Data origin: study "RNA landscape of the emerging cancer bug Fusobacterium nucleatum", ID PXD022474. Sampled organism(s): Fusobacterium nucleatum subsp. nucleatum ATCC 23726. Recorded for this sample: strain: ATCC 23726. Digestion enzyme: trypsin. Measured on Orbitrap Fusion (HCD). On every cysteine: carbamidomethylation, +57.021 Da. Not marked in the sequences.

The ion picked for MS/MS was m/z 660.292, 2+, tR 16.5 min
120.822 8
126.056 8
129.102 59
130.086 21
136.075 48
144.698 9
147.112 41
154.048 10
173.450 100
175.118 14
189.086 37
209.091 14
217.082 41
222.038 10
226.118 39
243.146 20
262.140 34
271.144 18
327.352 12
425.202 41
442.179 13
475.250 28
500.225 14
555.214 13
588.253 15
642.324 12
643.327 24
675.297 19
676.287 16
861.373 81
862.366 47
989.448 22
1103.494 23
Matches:
1) SENKGESYYDK	99%
Species: Fusobacterium nucleatum
Precursor neutral mass: 1318.569 Da
Fragment ions:
  129.102 y1-H2O
  130.086 y1-NH3
  136.075 immonium Y
  147.112 y1
  189.086 a2
  217.082 b2
  243.146 int. NK
  262.140 y2
  425.202 y3
  675.297 y5
  989.448 y8
  1103.494 y9